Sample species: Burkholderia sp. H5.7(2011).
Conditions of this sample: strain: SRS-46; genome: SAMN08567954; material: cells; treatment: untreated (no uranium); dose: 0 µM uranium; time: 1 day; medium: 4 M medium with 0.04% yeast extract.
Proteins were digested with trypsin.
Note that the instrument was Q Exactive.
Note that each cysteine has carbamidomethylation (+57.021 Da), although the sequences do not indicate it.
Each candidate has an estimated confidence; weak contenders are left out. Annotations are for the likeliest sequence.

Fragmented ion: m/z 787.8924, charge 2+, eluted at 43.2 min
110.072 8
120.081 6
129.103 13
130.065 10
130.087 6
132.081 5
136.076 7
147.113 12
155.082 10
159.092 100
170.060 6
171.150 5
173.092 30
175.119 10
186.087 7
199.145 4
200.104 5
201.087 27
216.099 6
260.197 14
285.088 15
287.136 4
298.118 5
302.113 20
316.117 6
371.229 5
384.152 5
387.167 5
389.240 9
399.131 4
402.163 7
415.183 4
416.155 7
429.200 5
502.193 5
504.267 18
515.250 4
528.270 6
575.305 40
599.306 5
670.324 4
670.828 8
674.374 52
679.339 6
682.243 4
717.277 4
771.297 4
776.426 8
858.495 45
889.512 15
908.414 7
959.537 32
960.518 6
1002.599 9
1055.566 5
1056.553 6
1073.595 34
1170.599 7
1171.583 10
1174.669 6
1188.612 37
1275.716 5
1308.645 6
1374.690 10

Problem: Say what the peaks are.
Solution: 147.113 (y1 +K), 260.197 (y2 +L), 389.240 (y3 +E), 504.267 (y4 +D), 575.305 (y5 +A), 674.374 (y6 +V), 858.495 (y8 +AI), 959.537 (y9 +T), 1073.595 (y10 +N), 1188.612 (y11 +D), 1374.690 (y12 +W), 201.087 (b2 +AE), 387.167 (b3 +W), 502.193 (b4 +D), 129.103 (y1-18), 130.087 (y1-17), 371.229 (y3-18), 1055.566 (y10-18), 1056.553 (y10-17), 1170.599 (y11-18), 1171.583 (y11-17), 679.339 (y12-17^2+), 771.297 (b7-17), 173.092 (a2), 216.099 (internal-NT), 287.136 (internal-NTA), 302.113 (internal-WD), 316.117 (internal-ADE), 402.163 (internal-DNTA), 415.183 (internal-VADE), 416.155 (internal-WDN), 429.200 (internal-ADEL), 159.092 (Imm-W)

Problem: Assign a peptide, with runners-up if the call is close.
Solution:
* AEWDNTAIVADELK | 0.99

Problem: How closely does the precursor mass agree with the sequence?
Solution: Expected m/z 787.8885; deviation +5.0 ppm.

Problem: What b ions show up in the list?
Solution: b2, b3 and b4.

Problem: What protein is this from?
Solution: oligopeptidase A (VL15_23195, A0A0J5WTV0, Burkholderia cepacia), residues 260 to 273 (shared; other genes: 10).